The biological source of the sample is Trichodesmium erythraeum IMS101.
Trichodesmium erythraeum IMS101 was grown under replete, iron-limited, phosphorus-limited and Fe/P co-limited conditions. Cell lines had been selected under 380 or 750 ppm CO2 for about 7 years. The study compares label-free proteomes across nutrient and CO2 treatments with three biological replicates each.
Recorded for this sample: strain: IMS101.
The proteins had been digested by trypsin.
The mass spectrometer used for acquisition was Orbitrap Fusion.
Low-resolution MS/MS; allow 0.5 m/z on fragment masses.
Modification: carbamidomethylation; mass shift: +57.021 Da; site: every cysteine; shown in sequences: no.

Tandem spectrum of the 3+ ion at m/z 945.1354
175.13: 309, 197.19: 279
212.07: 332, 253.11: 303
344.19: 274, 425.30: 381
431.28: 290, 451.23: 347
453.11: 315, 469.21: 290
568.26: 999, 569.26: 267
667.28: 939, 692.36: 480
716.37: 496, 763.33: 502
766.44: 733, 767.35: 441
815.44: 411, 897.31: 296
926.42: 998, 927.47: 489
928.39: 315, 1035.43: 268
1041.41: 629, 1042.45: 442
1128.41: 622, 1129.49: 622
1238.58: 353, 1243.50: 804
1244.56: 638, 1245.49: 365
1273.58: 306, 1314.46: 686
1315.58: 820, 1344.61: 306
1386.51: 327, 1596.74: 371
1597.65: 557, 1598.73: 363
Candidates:
  TTIHDVVKPVFPNAADSDYANFQQR, probability 99%
Modified residues: none
Calculated monoisotopic mass: 2832.3831 Da
Precursor error: +0.4 ppm
Explained intensity: 59%
Bonds covered: 14 of 24
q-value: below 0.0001
From protein: L-glutamate gamma-semialdehyde dehydrogenase (Tery_3446, Q10YY5)
Protein's organism: Trichodesmium erythraeum
Observed mass: 2832.384 Da
What each peak is: [(175.13, "y1 +R"), (431.28, "y3 +QQ"), (692.36, "y5 +NF"), (763.33, "y6 +A"), (926.42, "y7 +Y"), (1041.41, "y8 +D"), (1128.41, "y9 +S"), (1243.50, "y10 +D"), (1314.46, "y11 +A"), (1596.74, "y14 +PNA"), (453.11, "b4"), (568.26, "b5 +D"), (667.28, "b6 +V"), (766.44, "b7 +V"), (897.31, "b17++"), (569.26, "b5 isotope"), (767.35, "b7 isotope"), (927.47, "y7 isotope"), (1042.45, "y8 isotope"), (1244.56, "y10 isotope")]